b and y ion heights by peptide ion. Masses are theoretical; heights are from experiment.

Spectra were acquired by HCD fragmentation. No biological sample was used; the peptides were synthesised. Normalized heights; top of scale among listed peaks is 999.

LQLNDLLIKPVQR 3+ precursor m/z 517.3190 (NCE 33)
175.119	120	y1
242.150	390	b2
250.153	30	y4(2+)
303.178	20	y2
314.200	50	y5(2+)
355.234	20	b3
370.742	20	y6(2+)
402.246	20	y3
427.285	70	y7(2+)
483.827	190	y8(2+)
499.299	729	y4
541.340	150	y9(2+)
584.304	30	b5
598.362	310	y10(2+)
627.394	430	y5
654.904	999	y11(2+)
697.388	20	b6
718.933	140	y12(2+)
740.478	390	y6
810.472	10	b7
853.562	210	y7
966.646	30	y8
1081.673	40	y9
1195.716	20	y10

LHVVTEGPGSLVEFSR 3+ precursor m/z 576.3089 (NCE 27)
175.119	40	y1
251.150	140	b2
262.151	60	y2
319.169	70	y5(2+)
350.219	130	b3
368.703	20	b7(2+)
375.711	20	y6(2+)
409.219	240	y3
417.229	30	b8(2+)
419.227	20	y7(2+)
445.740	90	b9(2+)
449.287	130	b4
489.256	160	b10(2+)
496.264	220	y9(2+)
524.775	80	y10(2+)
538.262	719	y4
545.798	40	b11(2+)
550.335	60	b5
595.332	20	b12(2+)
637.330	999	y5
679.377	110	b6
736.399	310	b7
750.414	240	y6
837.446	140	y7
890.473	80	b9
894.468	180	y8
977.505	170	b10
991.521	30	y9
1048.542	20	y10
1090.589	80	b11

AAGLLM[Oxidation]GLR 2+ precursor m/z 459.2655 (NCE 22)
143.081	329	b2
175.119	82	y1
200.103	205	b3
303.176	150	y5(2+)
313.187	274	b4
345.224	205	y3
359.718	110	y6(2+)
388.228	547	y7(2+)
423.747	315	y8(2+)
426.271	123	b5
492.260	465	y4
573.307	68	b6
605.344	999	y5
718.428	96	y6
743.412	27	b8
775.449	725	y7
846.487	27	y8

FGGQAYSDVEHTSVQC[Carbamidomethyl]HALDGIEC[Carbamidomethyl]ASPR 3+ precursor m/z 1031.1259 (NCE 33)
175.119	150	y1
205.097	240	b2
262.119	110	b3
272.172	150	y2
359.204	40	y3
390.177	160	b4
430.241	30	y4
461.214	130	b5
590.271	190	y5
663.317	30	y12(2+)
719.314	200	y6
743.332	50	y13(2+)
832.398	50	y7
889.420	999	y8
900.412	140	y16(2+)
950.936	140	y17(2+)
1004.447	460	y9
1019.465	230	y18(2+)
1083.986	130	y19(2+)
1117.531	450	y10
1133.521	120	y20(2+)
1188.568	400	y11
1191.034	40	y21(2+)
1191.506	110	b11
1234.550	220	y22(2+)
1316.082	210	y23(2+)
1325.627	180	y12
1351.600	190	y24(2+)
1485.657	140	y13
1613.716	150	y14
1799.816	90	y16

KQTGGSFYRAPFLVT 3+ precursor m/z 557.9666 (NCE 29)
120.066	410	y1
219.134	160	y2
257.161	30	b2
358.208	40	b3
513.262	10	b9(2+)
548.780	100	b10(2+)
597.307	30	b11(2+)
657.846	10	y12(2+)
670.841	669	b12(2+)
706.352	10	b7
727.383	999	b13(2+)
776.917	190	b14(2+)
1096.553	20	b10

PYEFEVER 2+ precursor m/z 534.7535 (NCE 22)
175.119	60	y1
261.123	440	b2
304.162	40	y2
390.166	280	b3
403.230	90	y3
486.227	30	y7(2+)
532.273	150	y4
537.234	60	b4
666.277	40	b5
679.341	410	y5
765.345	20	b6
808.384	999	y6
894.388	30	b7
971.447	460	y7

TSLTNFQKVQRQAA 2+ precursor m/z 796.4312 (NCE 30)
189.087	375	b2
302.171	125	b3
403.219	250	b4
445.252	624	y4
538.304	250	y9(2+)
573.310	874	y5
574.309	125	b10(2+)
595.325	250	y10(2+)
645.849	749	y11(2+)
652.359	375	b11(2+)
664.330	125	b6
672.379	999	y6
702.391	624	y12(2+)
716.389	375	b12(2+)
745.907	250	y13(2+)
751.907	624	b13(2+)
800.474	874	y7
928.532	874	y8
1019.552	250	b9
1075.601	624	y9
1189.644	874	y10
1290.691	375	y11

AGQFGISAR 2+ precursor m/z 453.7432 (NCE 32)
129.066	210	b2
175.119	110	y1
246.156	50	y2
257.124	280	b3
325.685	10	y6(2+)
333.188	400	y3
404.193	20	b4
446.272	150	y4
503.294	999	y5
650.362	919	y6
778.421	40	y7
835.442	50	y8